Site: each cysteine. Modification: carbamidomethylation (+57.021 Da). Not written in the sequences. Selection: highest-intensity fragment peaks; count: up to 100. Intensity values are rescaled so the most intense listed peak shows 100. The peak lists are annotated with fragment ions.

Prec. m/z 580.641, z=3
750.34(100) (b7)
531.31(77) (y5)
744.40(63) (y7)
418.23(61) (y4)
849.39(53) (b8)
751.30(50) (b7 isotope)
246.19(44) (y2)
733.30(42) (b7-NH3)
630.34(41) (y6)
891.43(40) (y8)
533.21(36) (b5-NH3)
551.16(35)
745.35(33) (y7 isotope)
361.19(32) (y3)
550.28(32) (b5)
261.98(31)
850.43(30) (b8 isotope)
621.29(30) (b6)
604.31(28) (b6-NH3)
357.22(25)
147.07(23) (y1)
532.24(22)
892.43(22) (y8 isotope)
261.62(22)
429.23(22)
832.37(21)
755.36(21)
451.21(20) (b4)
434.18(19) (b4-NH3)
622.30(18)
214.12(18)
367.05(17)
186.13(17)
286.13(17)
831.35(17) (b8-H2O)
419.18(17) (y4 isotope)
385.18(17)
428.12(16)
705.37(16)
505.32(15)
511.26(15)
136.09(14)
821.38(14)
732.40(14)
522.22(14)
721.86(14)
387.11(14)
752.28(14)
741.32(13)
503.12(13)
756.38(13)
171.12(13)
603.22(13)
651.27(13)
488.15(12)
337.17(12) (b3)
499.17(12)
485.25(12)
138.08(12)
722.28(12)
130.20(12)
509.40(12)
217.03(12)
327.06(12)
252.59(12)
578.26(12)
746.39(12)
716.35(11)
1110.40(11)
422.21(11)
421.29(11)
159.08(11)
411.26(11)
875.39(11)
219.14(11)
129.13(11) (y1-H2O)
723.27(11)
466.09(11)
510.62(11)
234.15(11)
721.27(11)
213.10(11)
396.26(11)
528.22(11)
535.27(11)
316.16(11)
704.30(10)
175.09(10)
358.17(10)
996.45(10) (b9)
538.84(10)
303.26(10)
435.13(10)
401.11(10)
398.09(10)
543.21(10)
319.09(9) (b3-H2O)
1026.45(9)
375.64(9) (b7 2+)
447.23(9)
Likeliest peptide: QAHNVAEVFNVIGDVK, 0.99
Mods: none
Intensity explained: 49%
Bond coverage: 13 of 15
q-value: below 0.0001
Protein: Ribose-phosphate pyrophosphokinase (prs, Q118N3)
Organism: Trichodesmium erythraeum
Stretches of unproven order: Q1-H3

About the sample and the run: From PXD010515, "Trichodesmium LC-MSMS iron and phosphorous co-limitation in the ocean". The sample is from Trichodesmium erythraeum IMS101. Conditions of this sample: strain: IMS101. Digestion: trypsin. Instrument: Orbitrap Fusion. Expect fragment mass errors of up to 0.5 m/z.